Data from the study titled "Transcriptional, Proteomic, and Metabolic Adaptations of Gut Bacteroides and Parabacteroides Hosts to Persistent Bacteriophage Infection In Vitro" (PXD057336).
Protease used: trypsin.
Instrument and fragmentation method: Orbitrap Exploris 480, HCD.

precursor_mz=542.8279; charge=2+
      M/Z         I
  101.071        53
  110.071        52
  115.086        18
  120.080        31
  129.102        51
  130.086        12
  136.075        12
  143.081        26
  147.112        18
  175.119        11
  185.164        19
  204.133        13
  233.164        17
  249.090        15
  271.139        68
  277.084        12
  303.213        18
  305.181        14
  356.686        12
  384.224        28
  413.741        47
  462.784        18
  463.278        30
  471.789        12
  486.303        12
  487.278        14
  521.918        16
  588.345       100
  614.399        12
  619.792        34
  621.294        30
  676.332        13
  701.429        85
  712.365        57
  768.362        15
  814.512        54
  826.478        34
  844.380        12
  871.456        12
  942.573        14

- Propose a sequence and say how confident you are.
    AAQLLGIDRK (prob. 99%)

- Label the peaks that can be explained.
  y(5) = 588.35 | y(6) = 701.43 | b(3) = 271.14 | y(7) = 814.51 | imm. Q = 101.07 | y(1)-H2O = 129.10 | y(8)-NH3++ = 463.28 | b(4) = 384.22 | b(2) = 143.08 | y(1) = 147.11 | y(8)-H2O++ = 462.78 | a(2) = 115.09 | y(2) = 303.21 | y(8) = 942.57 | y(1)-NH3 = 130.09 | y(8)++ = 471.79

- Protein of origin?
  Sigma-54-dependent Fis family transcriptional regulator (B5F32_20370, A0A1Y4I1L1, Parabacteroides distasonis), residues 418 to 427; number of other genes with the same peptide: 17.

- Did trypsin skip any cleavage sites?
  1, located after R9.